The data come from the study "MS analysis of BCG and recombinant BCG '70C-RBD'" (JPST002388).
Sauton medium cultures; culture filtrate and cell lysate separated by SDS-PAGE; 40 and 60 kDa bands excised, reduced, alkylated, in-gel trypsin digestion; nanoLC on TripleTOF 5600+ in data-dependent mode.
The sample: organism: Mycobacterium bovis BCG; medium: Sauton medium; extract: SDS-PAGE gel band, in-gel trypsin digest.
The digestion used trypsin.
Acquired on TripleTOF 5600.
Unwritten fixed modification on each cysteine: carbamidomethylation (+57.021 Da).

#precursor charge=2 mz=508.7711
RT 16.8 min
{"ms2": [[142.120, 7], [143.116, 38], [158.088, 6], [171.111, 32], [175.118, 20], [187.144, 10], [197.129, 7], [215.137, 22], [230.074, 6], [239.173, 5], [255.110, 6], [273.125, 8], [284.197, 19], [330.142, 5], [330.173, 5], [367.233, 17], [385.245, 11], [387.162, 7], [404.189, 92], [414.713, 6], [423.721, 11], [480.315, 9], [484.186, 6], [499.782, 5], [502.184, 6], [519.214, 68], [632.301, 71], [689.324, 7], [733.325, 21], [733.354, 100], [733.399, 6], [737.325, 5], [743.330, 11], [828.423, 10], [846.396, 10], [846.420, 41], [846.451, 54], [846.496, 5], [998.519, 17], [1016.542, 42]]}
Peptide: AVLTLDGGDR
Posterior probability: 0.99
Mods: none | Chemical formula: C42H73N13O16 | Error: -2.1 ppm | Explained intensity: 78% | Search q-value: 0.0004 | Residues whose order the peaks leave open: A1-V2, G7-D9
Fragment assignments: a2 at 143.116, b2 at 171.111, y1 at 175.118, internal LT-CO at 187.144, internal LT-H2O at 197.129, internal LT at 215.137, y2-NH3 at 273.125, b3 at 284.197, y3-NH3 at 330.142, b4-H2O at 367.233, b4 at 385.245, y4-NH3 at 387.162, y4 at 404.189, y8-H2O(2+) at 414.713, y8(2+) at 423.721, b5-H2O at 480.315, y5-NH3 at 502.184, y5 at 519.214, y6 at 632.301, y7 at 733.354, y8-H2O at 828.423, y8 at 846.420, p at 1016.542